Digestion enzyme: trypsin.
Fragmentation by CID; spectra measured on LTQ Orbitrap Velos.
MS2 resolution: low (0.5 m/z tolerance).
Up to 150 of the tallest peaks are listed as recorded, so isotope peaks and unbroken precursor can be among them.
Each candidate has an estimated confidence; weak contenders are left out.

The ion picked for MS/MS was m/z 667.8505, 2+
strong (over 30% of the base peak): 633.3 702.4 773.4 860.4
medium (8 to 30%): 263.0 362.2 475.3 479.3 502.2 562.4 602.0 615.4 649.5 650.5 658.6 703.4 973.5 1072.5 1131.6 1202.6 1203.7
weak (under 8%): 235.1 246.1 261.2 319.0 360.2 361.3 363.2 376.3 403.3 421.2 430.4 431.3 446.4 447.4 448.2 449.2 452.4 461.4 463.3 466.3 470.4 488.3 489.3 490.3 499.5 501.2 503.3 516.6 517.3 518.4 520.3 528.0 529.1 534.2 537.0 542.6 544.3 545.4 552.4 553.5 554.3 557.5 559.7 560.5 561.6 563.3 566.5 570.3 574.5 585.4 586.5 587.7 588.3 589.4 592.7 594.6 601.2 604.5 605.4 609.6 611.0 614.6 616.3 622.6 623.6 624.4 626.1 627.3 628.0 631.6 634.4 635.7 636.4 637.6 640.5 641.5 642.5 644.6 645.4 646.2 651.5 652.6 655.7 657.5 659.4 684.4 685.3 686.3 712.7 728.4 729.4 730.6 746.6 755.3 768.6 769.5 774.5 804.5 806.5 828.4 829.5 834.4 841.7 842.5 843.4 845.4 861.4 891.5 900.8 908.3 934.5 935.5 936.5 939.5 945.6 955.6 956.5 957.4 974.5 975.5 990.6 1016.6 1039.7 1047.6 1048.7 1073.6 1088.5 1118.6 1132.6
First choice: YVVLSAPSKADAN, secure
Precursor error: -1.0 ppm
Share of listed intensity explained: 51%
Backbone bonds with an ion: 9 of 12
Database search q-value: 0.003
Residues the ladder does not order: Y1-V2, P7-K9
What each peak is: 235.1 [a2], 263.0 [b2], 362.2 [b3], 363.2 [b3 isotope], 447.4 [a4], 475.3 [b4], 501.2 [y5-17], 544.3 [b5-18], 562.4 [b5], 563.3 [b5 isotope], 602.0 [b12(2+)], 615.4 [b6-18], 616.3 [b6-18 isotope], 633.3 [b6], 634.4 [b6 isotope], 702.4 [y7], 703.4 [y7 isotope], 773.4 [y8], 774.5 [y8 isotope], 860.4 [y9], 861.4 [y9 isotope], 945.6 [b9], 973.5 [y10], 974.5 [y10 isotope], 1016.6 [b10], 1072.5 [y11], 1073.6 [y11 isotope], 1131.6 [b11], 1132.6 [b11 isotope], 1202.6 [b12], 1203.7 [b12 isotope]